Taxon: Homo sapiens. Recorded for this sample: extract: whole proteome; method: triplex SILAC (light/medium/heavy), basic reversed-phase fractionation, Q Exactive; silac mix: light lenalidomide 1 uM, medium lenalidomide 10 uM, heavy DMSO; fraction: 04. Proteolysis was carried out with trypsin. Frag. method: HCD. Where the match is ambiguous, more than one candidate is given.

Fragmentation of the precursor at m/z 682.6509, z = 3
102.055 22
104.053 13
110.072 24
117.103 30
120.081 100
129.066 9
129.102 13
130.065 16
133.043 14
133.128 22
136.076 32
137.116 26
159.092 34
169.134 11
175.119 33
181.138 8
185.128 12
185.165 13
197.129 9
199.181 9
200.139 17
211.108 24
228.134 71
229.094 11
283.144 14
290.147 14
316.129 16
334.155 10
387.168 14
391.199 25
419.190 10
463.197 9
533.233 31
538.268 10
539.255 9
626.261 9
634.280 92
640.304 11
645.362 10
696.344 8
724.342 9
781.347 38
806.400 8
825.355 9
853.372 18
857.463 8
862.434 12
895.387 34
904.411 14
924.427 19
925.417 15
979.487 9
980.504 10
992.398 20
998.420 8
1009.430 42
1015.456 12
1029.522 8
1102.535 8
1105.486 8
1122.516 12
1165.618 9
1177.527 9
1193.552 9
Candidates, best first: {"VQYFWEALNNFTNEDR": "99%"}
Molecular formula: C93H128N24O29
Calculated monoisotopic mass: 2044.9279 Da
Matched intensity: 65%
Protein: E3 ubiquitin-protein ligase HECTD3 (HECTD3, Q5T447)
Organism: Homo sapiens
Ions assigned:
102.055 22 immonium E
104.053 13 ?
110.072 24 ?
117.103 30 ?
120.081 100 immonium F
129.066 9 ?
129.102 13 ?
130.065 16 ?
133.043 14 ?
133.128 22 ?
136.076 32 immonium Y
137.116 26 ?
159.092 34 immonium W
169.134 11 ?
175.119 33 y1
181.138 8 ?
185.128 12 AL internal
185.165 13 ?
197.129 9 ?
199.181 9 ?
200.139 17 a2
211.108 24 b2-NH3
228.134 71 b2
229.094 11 NN internal
283.144 14 ?
290.147 14 y2
316.129 16 WE internal
334.155 10 FW internal
387.168 14 WEA internal
391.199 25 b3
419.190 10 y3
463.197 9 FWE internal
533.233 31 y4
538.268 10 b4
539.255 9 ?
626.261 9 YFWE internal
634.280 92 y5
640.304 11 ?
645.362 10 ?
696.344 8 ?
724.342 9 b5
781.347 38 y6
806.400 8 ?
825.355 9 ?
853.372 18 ?
857.463 8 ?
862.434 12 ?
895.387 34 y7
904.411 14 ?
924.427 19 b7
925.417 15 ?
979.487 9 ?
980.504 10 ?
992.398 20 y8-NH3
998.420 8 ?
1009.430 42 y8
1015.456 12 ?
1029.522 8 ?
1102.535 8 ?
1105.486 8 y9-NH3
1122.516 12 y9
1165.618 9 ?
1177.527 9 ?
1193.552 9 y10